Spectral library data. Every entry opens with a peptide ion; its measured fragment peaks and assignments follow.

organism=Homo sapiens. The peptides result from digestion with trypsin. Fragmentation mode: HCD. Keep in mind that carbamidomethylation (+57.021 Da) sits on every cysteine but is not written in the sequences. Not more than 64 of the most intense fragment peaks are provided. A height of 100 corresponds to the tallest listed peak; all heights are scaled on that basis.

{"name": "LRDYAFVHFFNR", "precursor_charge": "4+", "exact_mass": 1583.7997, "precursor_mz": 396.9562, "peakList": [[104.053, 5.7], [110.071, 54.4, "H immonium"], [115.075, 22.6], [119.049, 4.4], [120.081, 100.0, "F immonium"], [129.102, 8.7], [130.086, 4.4], [132.080, 4.2], [133.085, 4.6], [133.127, 4.8], [136.075, 73.7, "Y immonium"], [137.103, 4.3], [137.116, 4.2], [147.112, 6.9], [155.126, 6.1], [159.090, 7.0], [166.060, 7.7], [173.128, 28.8], [175.118, 11.5, "y1+"], [185.128, 7.4], [187.087, 4.7], [187.144, 16.1], [191.081, 10.4], [191.117, 9.3], [197.127, 4.7], [199.180, 7.3], [201.123, 7.1], [219.147, 11.6], [227.175, 6.7], [233.164, 6.2], [237.134, 9.6, "int VH"], [249.158, 7.1], [251.101, 5.0], [253.165, 15.5, "b2-NH3+"], [257.139, 8.0, "int HF-CO"], [260.646, 25.9], [270.191, 5.8, "b2+"], [272.133, 6.8, "y2-NH3+"], [285.133, 9.6, "int HF"], [289.161, 5.3, "y2+"], [296.166, 8.2], [313.233, 7.5], [360.681, 62.3, "y5++"], [384.200, 8.9, "int FVH"], [385.218, 45.3, "b3+"], [407.201, 12.6], [410.215, 15.0, "y6++"], [436.227, 21.6, "y3+"], [441.291, 5.3], [445.278, 15.8], [483.751, 15.0, "y7++"], [514.369, 4.8], [516.312, 4.6], [519.266, 8.3, "y8++"], [520.287, 15.5, "a4+"], [548.279, 32.3, "b4+"], [583.296, 57.2, "y4+"], [590.462, 8.4], [591.326, 6.8, "a5+"], [593.445, 6.5], [619.318, 8.3, "b5+"], [631.359, 8.2], [720.354, 32.4, "y5+"], [819.421, 5.7, "y6+"]]}
Estimated probability: 0.99